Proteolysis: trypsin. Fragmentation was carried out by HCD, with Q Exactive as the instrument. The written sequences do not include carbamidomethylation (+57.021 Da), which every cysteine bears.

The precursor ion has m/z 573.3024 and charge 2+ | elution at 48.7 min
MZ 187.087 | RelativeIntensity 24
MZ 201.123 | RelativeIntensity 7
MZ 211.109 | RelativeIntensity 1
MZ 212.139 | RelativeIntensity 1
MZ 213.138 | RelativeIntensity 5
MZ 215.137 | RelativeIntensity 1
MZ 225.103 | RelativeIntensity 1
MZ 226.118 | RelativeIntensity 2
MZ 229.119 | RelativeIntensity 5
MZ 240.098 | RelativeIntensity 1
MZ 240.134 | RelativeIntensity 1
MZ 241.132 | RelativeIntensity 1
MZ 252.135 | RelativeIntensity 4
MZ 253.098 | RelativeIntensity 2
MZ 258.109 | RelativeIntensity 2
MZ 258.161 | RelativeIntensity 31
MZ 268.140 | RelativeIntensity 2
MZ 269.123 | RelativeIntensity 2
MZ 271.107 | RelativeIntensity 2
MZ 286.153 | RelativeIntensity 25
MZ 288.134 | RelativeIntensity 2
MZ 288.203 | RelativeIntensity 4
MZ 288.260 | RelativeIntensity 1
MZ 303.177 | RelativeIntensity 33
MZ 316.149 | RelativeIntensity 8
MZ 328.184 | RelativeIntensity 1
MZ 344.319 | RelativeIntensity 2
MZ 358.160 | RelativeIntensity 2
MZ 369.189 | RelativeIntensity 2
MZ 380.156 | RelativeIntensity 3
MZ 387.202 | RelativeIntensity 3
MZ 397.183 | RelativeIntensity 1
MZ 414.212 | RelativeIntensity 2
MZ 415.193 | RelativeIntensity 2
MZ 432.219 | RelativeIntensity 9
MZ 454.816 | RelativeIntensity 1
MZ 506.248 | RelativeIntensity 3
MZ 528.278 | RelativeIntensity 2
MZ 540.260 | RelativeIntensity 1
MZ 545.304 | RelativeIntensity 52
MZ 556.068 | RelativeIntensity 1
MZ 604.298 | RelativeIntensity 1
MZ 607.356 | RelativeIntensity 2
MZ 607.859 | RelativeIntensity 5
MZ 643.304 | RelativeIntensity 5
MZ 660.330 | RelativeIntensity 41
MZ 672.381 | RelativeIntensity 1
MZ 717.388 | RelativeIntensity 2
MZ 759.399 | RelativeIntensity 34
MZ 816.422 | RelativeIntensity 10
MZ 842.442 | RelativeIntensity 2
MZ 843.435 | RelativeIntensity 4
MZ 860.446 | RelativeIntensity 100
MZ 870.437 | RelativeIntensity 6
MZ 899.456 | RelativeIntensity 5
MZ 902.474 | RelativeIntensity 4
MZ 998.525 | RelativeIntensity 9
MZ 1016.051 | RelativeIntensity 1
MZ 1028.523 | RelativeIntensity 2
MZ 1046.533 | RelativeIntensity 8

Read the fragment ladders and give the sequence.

For precursor m/z 573.3024 and charge 2+: neutral mass 1144.590 Da.

y ions in order from the C-terminus, measured from water plus a proton (19.018):
y2 303.177: +284.159 = maybe Q + R; order not shown
y3 432.219: +129.042 = E
y4 545.304: +113.085 = L/I
y5 660.330: +115.026 = D
y6 759.399: +99.069 = V
y7 860.446: +101.047 = T
y8 1046.533: +186.087 = W
MH+ - last y ion: 99.06 = V

Start at 1.007 (a proton) and follow the b series from the N-terminus:
b2 286.153: +285.146 = maybe E + R, or V + W; order not shown
b3 387.202: +101.049 = T

These singly charged ions give only part of the sequence: VWTVDLE(284.159 Da). Read L as L or I.

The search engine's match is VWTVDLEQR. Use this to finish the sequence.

Gap 284.159 -> QR (284.160)
Calculated mass 1144.588 Da; observed 1144.590 Da.

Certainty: 0.99
Peak assignments: int TV = 201.123, int DL = 229.119, int EQ-H2O = 240.098, int EQ = 258.109, a2 = 258.161, b2 = 286.153, int WT = 288.134, y2 = 303.177, int TVD = 316.149, int VDL = 328.184, int DLE = 358.160, b3-H2O = 369.189, b3 = 387.202, y3-H2O = 414.212, y3-NH3 = 415.193, y3 = 432.219, y4-NH3 = 528.278, y4 = 545.304, y5-NH3 = 643.304, y5 = 660.330, y6 = 759.399, y7-H2O = 842.442, y7 = 860.446, y8-H2O = 1028.523, y8 = 1046.533